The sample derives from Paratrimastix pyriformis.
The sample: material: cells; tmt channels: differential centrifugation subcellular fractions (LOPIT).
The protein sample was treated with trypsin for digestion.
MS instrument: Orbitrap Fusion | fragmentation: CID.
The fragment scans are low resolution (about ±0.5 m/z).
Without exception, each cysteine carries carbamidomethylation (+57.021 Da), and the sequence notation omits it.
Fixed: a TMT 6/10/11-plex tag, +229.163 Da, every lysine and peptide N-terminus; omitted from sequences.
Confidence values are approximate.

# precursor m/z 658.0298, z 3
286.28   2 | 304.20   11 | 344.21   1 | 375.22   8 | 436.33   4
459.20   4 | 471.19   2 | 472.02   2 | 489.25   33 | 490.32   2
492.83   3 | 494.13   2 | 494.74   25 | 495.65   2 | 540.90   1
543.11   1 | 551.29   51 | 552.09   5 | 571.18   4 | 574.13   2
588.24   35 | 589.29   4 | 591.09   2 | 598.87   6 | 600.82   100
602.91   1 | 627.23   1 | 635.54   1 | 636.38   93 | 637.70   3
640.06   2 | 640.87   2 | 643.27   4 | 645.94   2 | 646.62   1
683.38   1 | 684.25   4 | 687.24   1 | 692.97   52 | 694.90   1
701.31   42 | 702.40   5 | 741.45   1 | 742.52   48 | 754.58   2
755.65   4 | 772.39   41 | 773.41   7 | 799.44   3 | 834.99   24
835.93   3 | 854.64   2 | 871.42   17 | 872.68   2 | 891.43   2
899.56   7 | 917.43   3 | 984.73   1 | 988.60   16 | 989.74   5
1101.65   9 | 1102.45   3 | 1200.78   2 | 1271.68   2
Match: MNVLN(deam)DALVAIVNAER [95%]
Formula: C82[13C]4H147N22[15N]O27S; Theoretical neutral mass: 1971.0662 Da; Error: +0.7 ppm; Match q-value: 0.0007; Observed mass: 1971.068 Da; Order not fixed by the main ion series: M1-L4, N5-D6, E15-R16
Fragment assignments: y2 304.20, y3 375.22, y8++ 436.33, y4 489.25, y4 13C 490.32, y9++ 492.83, b7++ 494.74, b8++ 551.29, y5 588.24, y5 13C 589.29, b9++ 600.82, b10++ 636.38, y12++ 643.27, b11++ 692.97, y6 701.31, y6 13C 702.40, b12++ 742.52, y7 772.39, y7 13C 773.41, b13++ 799.44, b14++ 834.99, y8 871.42, b6 917.43, b7 988.60, b7 13C 989.74, b8 1101.65, b8 13C 1102.45, b9 1200.78, b10 1271.68